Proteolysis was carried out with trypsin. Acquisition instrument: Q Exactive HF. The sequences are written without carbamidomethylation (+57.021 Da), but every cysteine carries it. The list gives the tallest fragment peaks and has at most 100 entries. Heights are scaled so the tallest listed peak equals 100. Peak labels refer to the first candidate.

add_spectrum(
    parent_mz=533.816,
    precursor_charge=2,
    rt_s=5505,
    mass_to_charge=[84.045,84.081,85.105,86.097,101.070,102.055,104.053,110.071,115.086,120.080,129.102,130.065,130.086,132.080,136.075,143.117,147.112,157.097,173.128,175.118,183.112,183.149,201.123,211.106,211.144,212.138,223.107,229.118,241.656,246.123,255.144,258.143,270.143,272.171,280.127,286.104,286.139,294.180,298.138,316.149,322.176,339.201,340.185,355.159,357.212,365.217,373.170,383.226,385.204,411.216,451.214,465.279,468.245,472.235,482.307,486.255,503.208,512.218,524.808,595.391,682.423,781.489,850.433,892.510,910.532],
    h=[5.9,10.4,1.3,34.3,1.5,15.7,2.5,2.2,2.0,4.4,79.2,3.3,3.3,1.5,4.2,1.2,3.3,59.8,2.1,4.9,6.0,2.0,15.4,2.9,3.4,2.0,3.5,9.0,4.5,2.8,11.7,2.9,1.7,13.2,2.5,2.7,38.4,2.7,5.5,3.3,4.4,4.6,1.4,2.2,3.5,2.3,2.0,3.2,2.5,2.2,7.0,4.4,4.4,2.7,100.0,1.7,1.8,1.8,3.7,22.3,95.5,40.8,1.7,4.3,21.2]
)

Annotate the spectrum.
mz,ion
482.307,y_4
682.423,y_6
129.102,a_2
157.097,b_2
781.489,y_7
286.139,b_3
86.097,Imm-L/I
595.391,y_5
910.532,y_8
102.055,Imm-E
201.123,internal SL
272.171,y_2
255.144,y_2-17
229.118,internal VE
183.112,internal SL-18
84.045,Imm-E-18
298.138,internal EVS-18
175.118,y_1
465.279,y_4-17
892.510,b_9
524.808,prec-18^2
357.212,a_4
211.144,internal LP
316.149,internal EVS
258.143,a_3
211.106,internal VE-18
472.235,b_5
385.204,b_4
173.128,internal SL-28
183.149,internal LP-28

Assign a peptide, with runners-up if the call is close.
GVEVSLPLPR (confident)

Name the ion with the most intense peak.
m/z 482.307 = y_4; the last 4 residues (PLPR), charge 1+.

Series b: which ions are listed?
b2, b3, b4, b5 and b9.